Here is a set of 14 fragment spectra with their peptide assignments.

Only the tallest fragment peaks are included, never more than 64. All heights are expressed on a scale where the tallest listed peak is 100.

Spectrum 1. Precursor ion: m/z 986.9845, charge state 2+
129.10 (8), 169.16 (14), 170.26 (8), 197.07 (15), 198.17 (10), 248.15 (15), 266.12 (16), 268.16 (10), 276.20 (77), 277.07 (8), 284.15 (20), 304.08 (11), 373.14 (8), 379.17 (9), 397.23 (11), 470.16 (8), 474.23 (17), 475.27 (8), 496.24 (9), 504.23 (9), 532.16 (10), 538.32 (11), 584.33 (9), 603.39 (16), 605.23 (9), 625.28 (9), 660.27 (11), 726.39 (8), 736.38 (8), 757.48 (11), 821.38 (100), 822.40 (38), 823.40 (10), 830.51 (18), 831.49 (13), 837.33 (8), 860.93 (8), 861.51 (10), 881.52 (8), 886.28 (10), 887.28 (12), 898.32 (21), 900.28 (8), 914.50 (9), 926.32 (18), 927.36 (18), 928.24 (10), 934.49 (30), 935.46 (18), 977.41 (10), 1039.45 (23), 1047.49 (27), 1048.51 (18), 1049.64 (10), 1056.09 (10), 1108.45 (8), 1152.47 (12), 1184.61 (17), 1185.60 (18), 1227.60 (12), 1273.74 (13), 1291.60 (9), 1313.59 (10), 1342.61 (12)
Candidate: TSDLDQEHIIPSVFDTR
Conf.: near certain
Source protein: Malate dehydrogenase (Oxaloacetate decarboxylating) (Tery_3983, Q10XL6)
Protein positions: 426-442
Assignments: 276.20 = y2; 304.08 = b3; 373.14 = y3-H2O; 504.23 = a5; 532.16 = b5; 538.32 = y4; 625.28 = b11++; 660.27 = b6; 821.38 = y7; 822.40 = y7 M+1; 898.32 = a8; 900.28 = b16++; 926.32 = b8; 934.49 = y8; 935.46 = y8 M+1; 1039.45 = b9; 1047.49 = y9; 1048.51 = y9 M+1; 1152.47 = b10; 1184.61 = y10; 1313.59 = y11

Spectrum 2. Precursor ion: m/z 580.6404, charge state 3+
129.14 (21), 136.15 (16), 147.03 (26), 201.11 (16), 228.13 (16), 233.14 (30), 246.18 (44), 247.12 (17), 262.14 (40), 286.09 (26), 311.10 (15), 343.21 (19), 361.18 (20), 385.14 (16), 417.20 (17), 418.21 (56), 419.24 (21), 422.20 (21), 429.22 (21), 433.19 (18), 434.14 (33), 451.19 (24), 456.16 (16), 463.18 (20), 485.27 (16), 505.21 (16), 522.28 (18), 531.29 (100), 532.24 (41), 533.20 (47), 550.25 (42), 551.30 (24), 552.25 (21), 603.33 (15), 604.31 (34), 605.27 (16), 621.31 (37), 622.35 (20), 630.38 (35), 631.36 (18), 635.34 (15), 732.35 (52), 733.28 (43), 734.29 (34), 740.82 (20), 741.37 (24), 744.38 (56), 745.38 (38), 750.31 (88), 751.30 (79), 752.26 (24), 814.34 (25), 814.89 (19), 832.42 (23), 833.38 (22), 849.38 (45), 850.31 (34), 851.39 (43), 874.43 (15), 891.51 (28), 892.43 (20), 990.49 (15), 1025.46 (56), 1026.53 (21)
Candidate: QAHNVAEVFNVIGDVK
Conf.: near certain
Source protein: Ribose-phosphate pyrophosphokinase (prs, Q118N3)
Protein positions: 214-229
Assignments: 147.03 = y1; 228.13 = y2-H2O; 246.18 = y2; 311.10 = b6++; 343.21 = y3-H2O; 361.18 = y3; 418.21 = y4; 419.24 = y4 M+1; 433.19 = b4-H2O; 434.14 = b4-NH3; 451.19 = b4; 522.28 = a5; 531.29 = y5; 532.24 = y5 M+1; 533.20 = b5-NH3; 550.25 = b5; 603.33 = b6-H2O; 604.31 = b6-NH3; 621.31 = b6; 622.35 = b6 M+1; 630.38 = y6; 631.36 = y6 M+1; 732.35 = b7-H2O; 744.38 = y7; 750.31 = b7; 849.38 = b8; 874.43 = y8-NH3; 891.51 = y8; 892.43 = y8 M+1; 990.49 = y9

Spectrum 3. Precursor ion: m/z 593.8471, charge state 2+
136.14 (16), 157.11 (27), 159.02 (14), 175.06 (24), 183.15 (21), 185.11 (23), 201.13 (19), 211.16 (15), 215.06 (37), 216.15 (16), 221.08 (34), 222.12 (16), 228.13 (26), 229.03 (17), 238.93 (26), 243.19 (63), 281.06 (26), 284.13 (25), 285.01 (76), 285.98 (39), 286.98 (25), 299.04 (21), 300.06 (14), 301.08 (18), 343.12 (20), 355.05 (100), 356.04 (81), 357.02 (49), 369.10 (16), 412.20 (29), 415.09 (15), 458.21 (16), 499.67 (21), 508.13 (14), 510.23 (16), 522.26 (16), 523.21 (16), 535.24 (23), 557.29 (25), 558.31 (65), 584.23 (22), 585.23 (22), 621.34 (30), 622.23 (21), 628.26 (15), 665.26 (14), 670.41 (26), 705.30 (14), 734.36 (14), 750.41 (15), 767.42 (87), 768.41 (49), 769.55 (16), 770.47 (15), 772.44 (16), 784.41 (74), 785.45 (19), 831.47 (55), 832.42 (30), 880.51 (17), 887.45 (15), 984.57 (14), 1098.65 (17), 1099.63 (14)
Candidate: LEIPIVSLM(+15.99)R
Conf.: very likely
Source protein: Glycosyl transferase (Tery_4455, Q10WD2)
Protein positions: 293-302
Assignments: 157.11 = y1-H2O; 175.06 = y1; 215.06 = a2; 243.19 = b2; 522.26 = y4; 621.34 = y5; 665.26 = b6; 734.36 = y6; 831.47 = y7; 832.42 = y7 M+1

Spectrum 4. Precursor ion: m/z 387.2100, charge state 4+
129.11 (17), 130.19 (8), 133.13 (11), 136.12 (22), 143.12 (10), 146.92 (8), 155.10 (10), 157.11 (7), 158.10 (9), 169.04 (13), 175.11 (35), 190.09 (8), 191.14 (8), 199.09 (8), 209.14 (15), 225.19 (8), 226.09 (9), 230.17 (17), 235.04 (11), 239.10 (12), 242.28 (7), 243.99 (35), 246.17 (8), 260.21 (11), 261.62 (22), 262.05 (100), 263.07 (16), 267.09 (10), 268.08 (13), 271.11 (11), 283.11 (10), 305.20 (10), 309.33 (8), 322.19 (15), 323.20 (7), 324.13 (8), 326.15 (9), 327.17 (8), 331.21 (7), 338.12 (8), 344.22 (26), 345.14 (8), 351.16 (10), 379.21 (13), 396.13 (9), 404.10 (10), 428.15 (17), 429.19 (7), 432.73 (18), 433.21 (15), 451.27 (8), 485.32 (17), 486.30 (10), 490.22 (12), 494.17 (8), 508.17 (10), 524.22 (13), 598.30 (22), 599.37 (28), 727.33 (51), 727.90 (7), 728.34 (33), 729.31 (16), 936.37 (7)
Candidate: TKNPGLAHELYFR
Conf.: near certain
Source protein: peptidylprolyl isomerase (Tery_1353, Q116A8)
Protein positions: 126-138
Assignments: 136.12 = immonium Y; 157.11 = y1-H2O; 158.10 = y1-NH3; 175.11 = y1; 230.17 = b2; 305.20 = y2-NH3; 322.19 = y2; 326.15 = b3-H2O; 344.22 = b3; 432.73 = y6++; 485.32 = y3; 598.30 = y4; 727.33 = y5

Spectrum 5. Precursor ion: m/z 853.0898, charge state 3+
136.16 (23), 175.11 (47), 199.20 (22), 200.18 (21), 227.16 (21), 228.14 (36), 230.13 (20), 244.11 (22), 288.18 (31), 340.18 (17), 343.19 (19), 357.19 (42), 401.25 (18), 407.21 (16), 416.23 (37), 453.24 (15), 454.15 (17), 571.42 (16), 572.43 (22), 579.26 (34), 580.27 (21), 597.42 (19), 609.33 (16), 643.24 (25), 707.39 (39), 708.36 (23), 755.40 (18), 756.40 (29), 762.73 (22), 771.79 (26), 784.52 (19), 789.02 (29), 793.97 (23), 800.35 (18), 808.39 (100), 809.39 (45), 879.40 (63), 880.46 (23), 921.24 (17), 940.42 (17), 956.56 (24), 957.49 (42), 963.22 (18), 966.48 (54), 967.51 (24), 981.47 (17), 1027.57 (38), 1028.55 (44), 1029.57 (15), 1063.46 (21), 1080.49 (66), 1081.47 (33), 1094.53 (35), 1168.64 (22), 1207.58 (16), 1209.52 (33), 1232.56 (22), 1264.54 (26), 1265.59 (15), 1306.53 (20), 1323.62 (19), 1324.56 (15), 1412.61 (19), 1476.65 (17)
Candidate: LNELSQAITTYNENSATQYQLR
Conf.: near certain
Source protein: Uncharacterized protein (Tery_1093, Q116W5)
Protein positions: 586-607
Assignments: 136.16 = immonium Y; 175.11 = y1; 228.14 = b2; 288.18 = y2; 340.18 = b3-NH3; 343.19 = b6++; 357.19 = b3; 416.23 = y3; 453.24 = b4-NH3; 579.26 = y4; 707.39 = y5; 708.36 = y5 M+1; 756.40 = b7; 808.39 = y6; 809.39 = y6 M+1; 879.40 = y7; 880.46 = y7 M+1; 966.48 = y8; 967.51 = y8 M+1; 1063.46 = y9-NH3; 1080.49 = y9; 1081.47 = y9 M+1; 1209.52 = y10; 1306.53 = y11-NH3; 1323.62 = y11; 1324.56 = y11 M+1

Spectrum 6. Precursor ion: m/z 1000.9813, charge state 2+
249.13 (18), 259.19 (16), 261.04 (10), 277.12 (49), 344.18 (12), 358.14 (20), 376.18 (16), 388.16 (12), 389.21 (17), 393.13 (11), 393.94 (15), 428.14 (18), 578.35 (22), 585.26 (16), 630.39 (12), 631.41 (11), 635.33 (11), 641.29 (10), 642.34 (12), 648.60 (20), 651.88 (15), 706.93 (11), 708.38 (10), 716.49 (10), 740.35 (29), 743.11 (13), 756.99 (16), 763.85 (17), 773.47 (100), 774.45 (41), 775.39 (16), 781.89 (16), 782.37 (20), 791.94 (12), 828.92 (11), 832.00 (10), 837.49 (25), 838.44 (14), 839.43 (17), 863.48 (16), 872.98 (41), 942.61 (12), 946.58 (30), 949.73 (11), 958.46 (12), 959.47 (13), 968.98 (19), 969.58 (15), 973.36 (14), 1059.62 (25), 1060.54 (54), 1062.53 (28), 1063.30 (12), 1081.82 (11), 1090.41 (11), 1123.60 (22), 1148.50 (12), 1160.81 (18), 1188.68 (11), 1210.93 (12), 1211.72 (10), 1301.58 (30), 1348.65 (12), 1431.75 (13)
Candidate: EFVMENQTGKPVFTAM(+15.99)R
Conf.: very likely
Source protein: Ketol-acid reductoisomerase (NADP(+)) (ilvC, Q10WP7)
Protein positions: 290-306
Assignments: 249.13 = a2; 259.19 = b2-H2O; 277.12 = b2; 358.14 = b3-H2O; 376.18 = b3; 393.13 = y3; 641.29 = y5; 740.35 = y6; 837.49 = y7; 838.44 = y7 M+1; 1123.60 = y10; 1348.65 = y12-NH3

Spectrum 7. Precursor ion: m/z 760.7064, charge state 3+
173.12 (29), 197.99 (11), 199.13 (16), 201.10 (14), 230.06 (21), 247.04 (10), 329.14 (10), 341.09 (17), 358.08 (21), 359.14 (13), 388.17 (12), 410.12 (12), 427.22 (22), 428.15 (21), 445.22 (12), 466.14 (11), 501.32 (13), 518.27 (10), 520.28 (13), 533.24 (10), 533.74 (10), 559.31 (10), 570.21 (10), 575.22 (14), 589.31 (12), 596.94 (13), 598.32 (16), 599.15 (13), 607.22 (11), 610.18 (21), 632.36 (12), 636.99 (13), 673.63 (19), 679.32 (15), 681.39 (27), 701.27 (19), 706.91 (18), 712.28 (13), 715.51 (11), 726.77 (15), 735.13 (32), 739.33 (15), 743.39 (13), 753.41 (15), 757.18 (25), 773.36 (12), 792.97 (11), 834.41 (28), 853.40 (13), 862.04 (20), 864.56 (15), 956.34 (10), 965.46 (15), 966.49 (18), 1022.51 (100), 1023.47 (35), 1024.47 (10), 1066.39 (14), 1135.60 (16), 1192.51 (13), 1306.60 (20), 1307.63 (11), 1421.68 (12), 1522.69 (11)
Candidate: DNQSISITDNGIGMTTDEIKK
Conf.: near certain
Source protein: ATP-binding region, ATPase-like (Tery_4127, Q10X89)
Protein positions: 72-92
Assignments: 230.06 = b2; 341.09 = b3-NH3; 358.08 = b3; 388.17 = y3; 427.22 = b4-H2O; 445.22 = b4; 559.31 = y10-H2O++; 575.22 = y16+++; 596.94 = y11++; 632.36 = y5; 834.41 = y7; 862.04 = y16++; 956.34 = b9-H2O; 965.46 = y8; 1022.51 = y9; 1023.47 = y9 M+1; 1135.60 = y10; 1192.51 = y11; 1306.60 = y12; 1307.63 = y12 M+1; 1421.68 = y13; 1522.69 = y14

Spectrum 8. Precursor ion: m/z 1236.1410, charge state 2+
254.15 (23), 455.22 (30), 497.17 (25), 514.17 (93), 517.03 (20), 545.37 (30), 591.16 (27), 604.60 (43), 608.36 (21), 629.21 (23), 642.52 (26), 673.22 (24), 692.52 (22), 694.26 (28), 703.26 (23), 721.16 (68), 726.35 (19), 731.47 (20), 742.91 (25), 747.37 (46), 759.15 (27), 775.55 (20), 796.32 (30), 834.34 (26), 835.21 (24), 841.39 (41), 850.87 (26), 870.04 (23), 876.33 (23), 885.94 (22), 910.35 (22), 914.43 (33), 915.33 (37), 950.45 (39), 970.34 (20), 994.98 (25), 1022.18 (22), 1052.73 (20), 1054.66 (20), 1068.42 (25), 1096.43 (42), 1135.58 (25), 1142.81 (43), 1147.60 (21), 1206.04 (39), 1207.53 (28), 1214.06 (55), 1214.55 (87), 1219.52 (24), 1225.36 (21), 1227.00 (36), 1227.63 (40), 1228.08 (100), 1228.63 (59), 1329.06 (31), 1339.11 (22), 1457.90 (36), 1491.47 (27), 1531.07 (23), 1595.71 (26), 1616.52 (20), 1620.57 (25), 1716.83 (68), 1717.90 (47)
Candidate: NRQDQLPELIGTTEETTTGIVR
Conf.: very likely
Source protein: Adenosylhomocysteinase (ahcY, Q111K6)
Protein positions: 143-164
Assignments: 254.15 = b2-NH3; 497.17 = b4-NH3; 514.17 = b4; 545.37 = y5; 604.60 = y11++; 629.21 = y6-NH3; 747.37 = y7; 834.34 = b7-H2O; 876.33 = y8; 915.33 = y17++; 1207.53 = y11 or b10; 1227.00 = prec-H2O++; 1228.08 = prec-NH3++; 1595.71 = b14; 1716.83 = y16; 1717.90 = y16 M+1

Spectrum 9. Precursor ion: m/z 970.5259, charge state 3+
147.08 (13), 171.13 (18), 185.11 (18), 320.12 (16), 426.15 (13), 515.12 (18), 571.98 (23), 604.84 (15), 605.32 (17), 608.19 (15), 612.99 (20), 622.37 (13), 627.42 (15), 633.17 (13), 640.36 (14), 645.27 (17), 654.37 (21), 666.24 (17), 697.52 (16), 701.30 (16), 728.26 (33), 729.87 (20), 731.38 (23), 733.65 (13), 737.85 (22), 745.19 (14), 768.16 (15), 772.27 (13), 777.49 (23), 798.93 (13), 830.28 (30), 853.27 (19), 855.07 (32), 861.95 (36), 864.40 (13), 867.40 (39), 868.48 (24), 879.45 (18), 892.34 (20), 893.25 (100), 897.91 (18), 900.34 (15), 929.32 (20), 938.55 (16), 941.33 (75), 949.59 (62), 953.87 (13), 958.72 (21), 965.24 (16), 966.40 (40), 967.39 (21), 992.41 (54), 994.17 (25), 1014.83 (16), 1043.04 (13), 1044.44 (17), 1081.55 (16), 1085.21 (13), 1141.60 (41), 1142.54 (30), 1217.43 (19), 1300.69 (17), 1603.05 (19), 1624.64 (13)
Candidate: TRPTNSPLVNQVTTTGTPTLVEDVQIK
Conf.: very likely
Source protein: N-acetylmuramoyl-L-alanine amidase (Tery_0339, Q119L2)
Protein positions: 200-226
Assignments: 147.08 = y1; 604.84 = b11++; 654.37 = b12++; 701.30 = y13++; 731.38 = y6; 830.28 = y7; 867.40 = b8; 868.48 = b8 M+1; 966.40 = b9; 967.39 = b9 M+1; 1044.44 = y9; 1081.55 = b21-NH3++ or b21-H2O++; 1141.60 = y10; 1142.54 = y10 M+1

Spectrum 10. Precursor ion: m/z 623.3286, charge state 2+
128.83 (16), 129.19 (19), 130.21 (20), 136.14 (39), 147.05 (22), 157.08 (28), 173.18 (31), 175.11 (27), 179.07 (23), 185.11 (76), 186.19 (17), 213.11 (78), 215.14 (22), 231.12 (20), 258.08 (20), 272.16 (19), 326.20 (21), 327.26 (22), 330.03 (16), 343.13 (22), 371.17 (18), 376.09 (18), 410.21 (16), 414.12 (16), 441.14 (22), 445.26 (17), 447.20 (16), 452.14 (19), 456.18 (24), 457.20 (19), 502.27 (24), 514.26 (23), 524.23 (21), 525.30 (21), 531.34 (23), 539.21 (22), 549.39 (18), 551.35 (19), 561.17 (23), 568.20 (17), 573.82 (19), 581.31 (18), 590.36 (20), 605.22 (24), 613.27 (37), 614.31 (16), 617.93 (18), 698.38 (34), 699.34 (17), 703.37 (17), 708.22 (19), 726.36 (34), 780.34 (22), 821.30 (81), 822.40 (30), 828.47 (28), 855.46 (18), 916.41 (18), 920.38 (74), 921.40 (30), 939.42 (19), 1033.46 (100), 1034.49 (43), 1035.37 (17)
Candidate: VLLVIREDEC(+57.02)
Conf.: near certain
Source protein: DUF3768 domain-containing protein (Tery_2755, Q110Y6)
Protein positions: 304-313
Assignments: 179.07 = y1; 185.11 = a2; 213.11 = b2; 326.20 = b3; 573.82 = y9++; 708.22 = y5; 821.30 = y6; 822.40 = y6 M+1; 920.38 = y7; 921.40 = y7 M+1; 1033.46 = y8; 1034.49 = y8 M+1

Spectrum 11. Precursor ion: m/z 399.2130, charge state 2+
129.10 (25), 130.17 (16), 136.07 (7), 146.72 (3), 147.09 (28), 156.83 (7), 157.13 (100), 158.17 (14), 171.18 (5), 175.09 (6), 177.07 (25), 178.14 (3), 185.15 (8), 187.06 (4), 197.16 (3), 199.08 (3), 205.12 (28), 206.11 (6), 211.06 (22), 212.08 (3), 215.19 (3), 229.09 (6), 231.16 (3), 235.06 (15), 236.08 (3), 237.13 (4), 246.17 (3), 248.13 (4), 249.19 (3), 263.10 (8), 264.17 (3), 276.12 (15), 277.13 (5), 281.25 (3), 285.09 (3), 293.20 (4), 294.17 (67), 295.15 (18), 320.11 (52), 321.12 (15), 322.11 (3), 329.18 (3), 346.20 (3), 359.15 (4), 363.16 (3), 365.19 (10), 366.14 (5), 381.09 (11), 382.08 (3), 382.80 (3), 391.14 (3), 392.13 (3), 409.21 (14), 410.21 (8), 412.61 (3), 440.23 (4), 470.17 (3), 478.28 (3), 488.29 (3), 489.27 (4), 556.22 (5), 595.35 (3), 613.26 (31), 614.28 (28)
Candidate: AIGFDFK
Conf.: near certain
Source protein: Photosystem antenna protein-like (Tery_1667, Q114Y6)
Protein positions: 325-331
Assignments: 129.10 = y1-H2O; 147.09 = y1; 157.13 = a2; 185.15 = b2; 276.12 = y2-H2O; 294.17 = y2; 409.21 = y3; 556.22 = y4; 595.35 = y5-H2O; 613.26 = y5

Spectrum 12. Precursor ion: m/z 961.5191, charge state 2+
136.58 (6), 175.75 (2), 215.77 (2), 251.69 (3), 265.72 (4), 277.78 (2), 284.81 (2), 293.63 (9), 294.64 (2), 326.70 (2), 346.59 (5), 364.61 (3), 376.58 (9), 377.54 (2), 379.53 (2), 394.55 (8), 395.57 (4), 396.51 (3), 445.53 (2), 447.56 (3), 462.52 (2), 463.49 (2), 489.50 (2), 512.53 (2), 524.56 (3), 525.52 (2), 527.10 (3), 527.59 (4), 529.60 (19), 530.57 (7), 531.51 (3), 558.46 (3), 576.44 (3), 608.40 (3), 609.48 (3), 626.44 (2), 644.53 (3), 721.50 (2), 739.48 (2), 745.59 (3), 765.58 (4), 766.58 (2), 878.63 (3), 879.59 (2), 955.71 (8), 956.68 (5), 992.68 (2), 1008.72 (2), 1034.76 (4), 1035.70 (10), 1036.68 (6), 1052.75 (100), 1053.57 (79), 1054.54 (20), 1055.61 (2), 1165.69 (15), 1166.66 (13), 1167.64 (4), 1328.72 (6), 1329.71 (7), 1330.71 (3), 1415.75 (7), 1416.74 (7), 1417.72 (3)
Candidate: YETLSYLPPLTDLQIR
Conf.: near certain
Source protein: Ribulose bisphosphate carboxylase small subunit (cbbS, Q10WH8)
Protein positions: 10-25
Assignments: 376.58 = b3-H2O; 377.54 = b3-H2O M+1; 527.10 = y9++; 529.60 = y4; 530.57 = y4 M+1; 576.44 = b5-H2O; 626.44 = y5-H2O; 644.53 = y5; 739.48 = b6-H2O; 745.59 = y6; 955.71 = y8; 956.68 = y8 M+1; 1034.76 = y9-H2O; 1035.70 = y9-NH3; 1052.75 = y9; 1053.57 = y9 M+1; 1165.69 = y10; 1166.66 = y10 M+1

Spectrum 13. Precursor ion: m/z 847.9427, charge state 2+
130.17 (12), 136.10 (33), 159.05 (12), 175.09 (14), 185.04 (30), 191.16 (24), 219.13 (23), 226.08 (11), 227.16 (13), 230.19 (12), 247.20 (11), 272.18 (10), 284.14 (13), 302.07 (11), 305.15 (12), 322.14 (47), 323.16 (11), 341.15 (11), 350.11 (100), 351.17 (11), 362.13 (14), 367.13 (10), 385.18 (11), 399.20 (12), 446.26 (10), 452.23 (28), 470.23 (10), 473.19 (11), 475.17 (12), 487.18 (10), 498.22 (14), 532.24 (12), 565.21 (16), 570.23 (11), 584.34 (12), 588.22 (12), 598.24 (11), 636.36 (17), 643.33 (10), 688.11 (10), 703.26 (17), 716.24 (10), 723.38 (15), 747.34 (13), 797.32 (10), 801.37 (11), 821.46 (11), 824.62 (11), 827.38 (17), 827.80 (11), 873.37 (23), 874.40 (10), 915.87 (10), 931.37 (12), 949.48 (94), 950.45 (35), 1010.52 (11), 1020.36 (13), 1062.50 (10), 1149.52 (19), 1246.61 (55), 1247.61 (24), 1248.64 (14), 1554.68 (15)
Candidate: YWVPSIPESALFGTK
Conf.: near certain
Source protein: Oxidoreductase alpha (Molybdopterin) subunit (Tery_0404, Q119F5)
Protein positions: 262-276
Assignments: 159.05 = immonium W; 230.19 = y2-H2O; 305.15 = y3; 322.14 = a2; 350.11 = b2; 351.17 = b2 M+1; 362.13 = y7++; 452.23 = y4; 475.17 = y9++; 565.21 = y5; 636.36 = y6; 723.38 = y7; 949.48 = y9; 950.45 = y9 M+1; 1062.50 = y10; 1149.52 = y11; 1246.61 = y12; 1247.61 = y12 M+1

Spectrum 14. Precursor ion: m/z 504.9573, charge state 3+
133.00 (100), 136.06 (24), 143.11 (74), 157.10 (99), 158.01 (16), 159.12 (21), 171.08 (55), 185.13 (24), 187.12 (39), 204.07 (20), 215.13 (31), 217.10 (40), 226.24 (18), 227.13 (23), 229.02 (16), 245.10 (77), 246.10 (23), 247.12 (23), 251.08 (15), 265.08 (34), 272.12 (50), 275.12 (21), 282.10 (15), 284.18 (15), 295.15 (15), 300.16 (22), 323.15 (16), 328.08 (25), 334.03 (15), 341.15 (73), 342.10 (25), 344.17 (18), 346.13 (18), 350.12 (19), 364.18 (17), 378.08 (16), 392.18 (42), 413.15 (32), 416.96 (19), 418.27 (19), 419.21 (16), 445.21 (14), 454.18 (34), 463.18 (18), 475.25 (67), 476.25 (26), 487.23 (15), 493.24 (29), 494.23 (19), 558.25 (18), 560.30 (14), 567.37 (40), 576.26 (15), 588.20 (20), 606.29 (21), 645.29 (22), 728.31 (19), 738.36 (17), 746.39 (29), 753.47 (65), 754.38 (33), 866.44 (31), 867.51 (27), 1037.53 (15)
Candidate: AIEYGLLWIIHGK
Conf.: near certain
Source protein: Endonuclease MutS2 (mutS2, Q10ZB7)
Protein positions: 805-817
Assignments: 136.06 = immonium Y; 157.10 = a2; 159.12 = immonium W; 171.08 = y3++; 185.13 = b2; 204.07 = y2; 323.15 = y3-H2O; 341.15 = y3; 454.18 = y4; 567.37 = y5; 753.47 = y6; 754.38 = y6 M+1; 866.44 = y7

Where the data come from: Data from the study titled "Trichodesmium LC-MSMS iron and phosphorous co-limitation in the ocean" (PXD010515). Source species: Trichodesmium erythraeum IMS101. Sample details: strain: IMS101. Digested with trypsin. Tandem mass spectra were obtained on Orbitrap Fusion. Expect fragment mass errors of up to 0.5 m/z.